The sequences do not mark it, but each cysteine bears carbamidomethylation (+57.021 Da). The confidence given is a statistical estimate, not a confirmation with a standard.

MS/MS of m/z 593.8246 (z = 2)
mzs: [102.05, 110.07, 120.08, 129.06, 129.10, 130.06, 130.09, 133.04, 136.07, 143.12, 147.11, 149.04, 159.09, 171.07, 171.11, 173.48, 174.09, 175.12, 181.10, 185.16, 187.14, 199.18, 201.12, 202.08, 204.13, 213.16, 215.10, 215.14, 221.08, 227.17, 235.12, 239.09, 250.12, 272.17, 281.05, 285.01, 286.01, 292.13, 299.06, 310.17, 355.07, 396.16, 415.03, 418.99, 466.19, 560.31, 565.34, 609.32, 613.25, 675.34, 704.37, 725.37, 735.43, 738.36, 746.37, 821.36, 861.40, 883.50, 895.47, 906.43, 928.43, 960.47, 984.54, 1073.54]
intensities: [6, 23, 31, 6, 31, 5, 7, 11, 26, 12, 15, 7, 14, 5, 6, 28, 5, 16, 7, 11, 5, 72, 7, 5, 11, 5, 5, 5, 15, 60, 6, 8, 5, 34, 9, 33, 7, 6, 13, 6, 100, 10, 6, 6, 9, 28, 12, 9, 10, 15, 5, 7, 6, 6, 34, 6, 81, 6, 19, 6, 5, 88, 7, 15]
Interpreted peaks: 175.12 = y1 +R, 560.31 = y5, 675.34 = y6 +D, 746.37 = y7 +A, 861.40 = y8 +D, 960.47 = y9 +V, 1073.54 = y10 +L, 227.17 = b2 +IL, 609.32 = b6-H2O, 199.18 = a2
ID: ILVDADSGLQR
Chance of being right: 99%
PTMs: none; Elemental formula: C50H87N15O18; Monoisotopic mass: 1185.6354 Da; Precursor error: -0.6 ppm; Share of listed intensity explained: 39%; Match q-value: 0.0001; From protein: Constitutive coactivator of PPAR-gamma-like protein 2 (H4Q32_015872, A0ABQ8LGK9); Protein positions: 61-71; Stretches of unproven order: S7-Q10

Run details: Sample species: Labeo rohita. Digested with trypsin. Recorded with HCD fragmentation (instrument: Orbitrap Fusion).